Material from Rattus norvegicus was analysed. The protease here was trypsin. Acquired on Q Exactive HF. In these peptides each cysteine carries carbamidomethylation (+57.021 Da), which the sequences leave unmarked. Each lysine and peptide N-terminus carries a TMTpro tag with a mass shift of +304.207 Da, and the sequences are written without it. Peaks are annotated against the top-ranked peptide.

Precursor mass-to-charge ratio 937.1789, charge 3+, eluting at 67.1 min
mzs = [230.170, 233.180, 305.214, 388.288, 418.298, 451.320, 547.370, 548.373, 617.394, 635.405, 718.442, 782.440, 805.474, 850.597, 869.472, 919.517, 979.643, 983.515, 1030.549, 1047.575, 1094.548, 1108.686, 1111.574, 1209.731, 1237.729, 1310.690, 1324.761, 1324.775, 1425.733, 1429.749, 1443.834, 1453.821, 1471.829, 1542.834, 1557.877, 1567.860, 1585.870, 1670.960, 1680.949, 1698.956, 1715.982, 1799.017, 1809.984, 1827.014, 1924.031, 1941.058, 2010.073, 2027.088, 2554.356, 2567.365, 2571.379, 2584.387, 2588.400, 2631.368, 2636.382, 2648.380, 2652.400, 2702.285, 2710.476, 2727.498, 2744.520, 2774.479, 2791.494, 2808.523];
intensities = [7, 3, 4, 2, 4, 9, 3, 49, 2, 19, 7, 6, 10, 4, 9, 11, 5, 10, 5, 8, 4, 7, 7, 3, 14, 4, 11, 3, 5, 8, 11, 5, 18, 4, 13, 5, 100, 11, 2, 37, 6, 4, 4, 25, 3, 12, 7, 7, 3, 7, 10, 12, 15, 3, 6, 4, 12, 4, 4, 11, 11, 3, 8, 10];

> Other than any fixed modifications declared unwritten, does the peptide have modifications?
Yes, namely oxidation on M13.

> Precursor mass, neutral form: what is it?
2808.515 Da, the result of (m/z minus 1.00728) times 3.

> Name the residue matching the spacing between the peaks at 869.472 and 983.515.
Subtraction gives 114.043, which matches the residue mass of asparagine (N) (114.043).

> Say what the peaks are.
  451.320 y1
  548.373 y2
  635.405 y3
  782.440 y4
  869.472 y5
  983.515 y6
  1111.574 y7
  418.298 b1
  850.597 b2
  979.643 b3
  1108.686 b4
  1237.729 b5
  1324.761 b6
  1471.829 b7
  1585.870 b8
  1698.956 b9
  1827.014 b10
  1941.058 b11
  617.394 y3-18
  718.442 y4-64
  805.474 y5-64
  919.517 y6-64
  1047.575 y7-64
  1094.548 y7-17
  1453.821 b7-18
  1567.860 b8-18
  1680.949 b9-18
  1809.984 b10-17
  1924.031 b11-17
  2010.073 b12-18
  1209.731 a5
  1443.834 a7
  1557.877 a8
  1670.960 a9
  1799.017 a10
  305.214 whole tag

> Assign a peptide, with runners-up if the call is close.
LKEEESFNIQNSM[Oxidation]SPK - 99%

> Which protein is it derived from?
Chondroitin sulfate proteoglycan 5 (Cspg5, Q9ERQ6), residues 535 to 550.

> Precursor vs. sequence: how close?
Calc. m/z 937.1789, error 0.0 ppm.